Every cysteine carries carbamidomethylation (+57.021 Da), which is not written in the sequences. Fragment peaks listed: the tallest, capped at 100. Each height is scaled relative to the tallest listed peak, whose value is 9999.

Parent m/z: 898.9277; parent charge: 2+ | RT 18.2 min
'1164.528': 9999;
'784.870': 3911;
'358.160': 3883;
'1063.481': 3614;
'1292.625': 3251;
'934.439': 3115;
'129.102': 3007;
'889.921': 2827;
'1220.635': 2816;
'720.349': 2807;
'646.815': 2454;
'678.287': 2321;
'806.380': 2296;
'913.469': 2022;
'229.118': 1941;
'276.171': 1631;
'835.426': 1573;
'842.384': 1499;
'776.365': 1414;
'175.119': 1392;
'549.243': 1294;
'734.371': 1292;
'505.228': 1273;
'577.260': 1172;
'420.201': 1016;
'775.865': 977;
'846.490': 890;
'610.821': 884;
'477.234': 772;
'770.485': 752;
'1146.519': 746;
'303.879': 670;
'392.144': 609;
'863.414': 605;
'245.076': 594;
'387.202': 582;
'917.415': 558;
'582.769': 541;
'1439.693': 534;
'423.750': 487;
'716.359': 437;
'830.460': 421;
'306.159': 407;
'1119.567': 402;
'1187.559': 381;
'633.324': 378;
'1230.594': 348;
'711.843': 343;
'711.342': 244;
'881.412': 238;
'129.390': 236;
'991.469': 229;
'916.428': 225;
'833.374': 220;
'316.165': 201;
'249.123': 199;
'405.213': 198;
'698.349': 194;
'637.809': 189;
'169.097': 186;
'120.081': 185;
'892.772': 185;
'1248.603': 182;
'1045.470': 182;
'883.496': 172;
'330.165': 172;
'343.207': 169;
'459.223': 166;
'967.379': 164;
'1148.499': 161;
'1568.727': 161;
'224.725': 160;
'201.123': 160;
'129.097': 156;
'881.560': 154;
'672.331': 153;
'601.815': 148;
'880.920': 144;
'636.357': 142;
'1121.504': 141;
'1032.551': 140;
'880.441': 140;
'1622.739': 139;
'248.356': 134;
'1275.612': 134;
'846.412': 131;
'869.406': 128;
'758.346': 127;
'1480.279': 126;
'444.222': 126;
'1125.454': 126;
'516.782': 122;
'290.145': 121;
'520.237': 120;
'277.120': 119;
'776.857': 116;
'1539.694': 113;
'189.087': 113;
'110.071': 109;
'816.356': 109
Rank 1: IDEFKTEQKEENMR (confident, 99%)
Molecular formula: C75H121N21O28S | Calculated monoisotopic mass: 1795.8411 Da | Error: -0.1 ppm | Explained intensity: 76% | Bond coverage: 13 of 13 | Source protein: Isoform 6 of Titin (TTN, Q8WZ42-6) | Taxon: Homo sapiens | Neutral mass: 1795.841 Da | Stretches of unproven order: none
Identified fragments: imm F (120.081) | y1 (175.119) | a2 (201.123) | b2 (229.118) | internal-DE (245.076) | internal-EF-CO (249.123) | internal-FK (276.171) | internal-EF (277.120) | y2 (306.159) | a3 (330.165) | b3 (358.160) | internal-EFK-H2O (387.202) | internal-DEF (392.144) | internal-EFK (405.213) | y3 (420.201) | a4 (477.234) | b4 (505.228) | internal-DEFK (520.237) | y4 (549.243) | y9++ (582.769) | b5 (633.324) | y10-H2O++ (637.809) | y10++ (646.815) | y5 (678.287) | y11-H2O++ (711.342) | y11-NH3++ (711.843) | b6-H2O (716.359) | y11++ (720.349) | b6 (734.371) | y12-H2O++ (775.865) | y12-NH3++ (776.365) | y12++ (784.870) | y6 (806.380) | y13-H2O++ (833.374) | y13++ (842.384) | b7 (863.414) | p-H2O++ (889.921) | y7-H2O (916.428) | y7-NH3 (917.415) | y7 (934.439) | b8 (991.469) | y8-H2O (1045.470) | y8 (1063.481) | b9 (1119.567) | y9-H2O (1146.519) | y9 (1164.528) | b10-H2O (1230.594) | b10 (1248.603) | y10 (1292.625) | y11 (1439.693) | y12 (1568.727) | b13 (1622.739)

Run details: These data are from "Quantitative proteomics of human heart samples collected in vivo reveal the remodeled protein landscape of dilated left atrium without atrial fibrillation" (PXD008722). Derived from Homo sapiens. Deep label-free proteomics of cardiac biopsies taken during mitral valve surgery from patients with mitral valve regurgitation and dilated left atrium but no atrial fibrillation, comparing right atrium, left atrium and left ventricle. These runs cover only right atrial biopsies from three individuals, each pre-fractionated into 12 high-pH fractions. Experimental condition: material: right atrium biopsy; clinical group: mitral valve regurgitation; fraction: 9. Protein cleavage by trypsin. For these measurements the instrument was Q Exactive and fragmentation was done by HCD.